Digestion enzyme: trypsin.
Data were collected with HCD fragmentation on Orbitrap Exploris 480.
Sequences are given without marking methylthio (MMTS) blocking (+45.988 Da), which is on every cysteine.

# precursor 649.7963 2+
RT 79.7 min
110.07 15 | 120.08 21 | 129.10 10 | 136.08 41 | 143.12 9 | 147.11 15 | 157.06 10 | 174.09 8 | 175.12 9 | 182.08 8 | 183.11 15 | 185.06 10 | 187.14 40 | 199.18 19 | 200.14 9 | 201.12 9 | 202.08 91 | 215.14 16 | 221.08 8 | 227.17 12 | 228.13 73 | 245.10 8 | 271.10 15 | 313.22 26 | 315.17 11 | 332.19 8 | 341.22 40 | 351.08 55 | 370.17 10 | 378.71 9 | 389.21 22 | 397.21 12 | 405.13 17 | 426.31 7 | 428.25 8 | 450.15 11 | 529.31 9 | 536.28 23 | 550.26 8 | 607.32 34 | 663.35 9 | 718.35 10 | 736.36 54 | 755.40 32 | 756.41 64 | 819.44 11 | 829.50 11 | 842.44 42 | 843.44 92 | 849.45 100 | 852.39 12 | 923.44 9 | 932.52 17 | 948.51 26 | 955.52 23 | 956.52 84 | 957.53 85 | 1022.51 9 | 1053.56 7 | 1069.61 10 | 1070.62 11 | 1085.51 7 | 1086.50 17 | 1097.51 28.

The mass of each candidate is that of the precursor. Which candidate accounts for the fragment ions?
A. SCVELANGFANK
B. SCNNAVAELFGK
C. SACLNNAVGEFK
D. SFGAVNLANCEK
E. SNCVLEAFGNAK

E: SNCVLEAFGNAK. b and y ion matches: 3 for A, 3 for B, 1 for C, 1 for D and 12 for E.

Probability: 0.99
Peaks accounted for:
  120.08 imm F
  129.10 y1-H2O
  147.11 y1
  174.09 a2
  185.06 b2-NH3
  200.14 y2-H2O
  201.12 y2-NH3
  202.08 b2
  315.17 y3-NH3
  332.19 y3
  351.08 b3
  389.21 y4
  450.15 b4
  536.28 y5
  607.32 y6
  718.35 y7-H2O
  736.36 y7
  849.45 y8
  948.51 y9
  1097.51 y10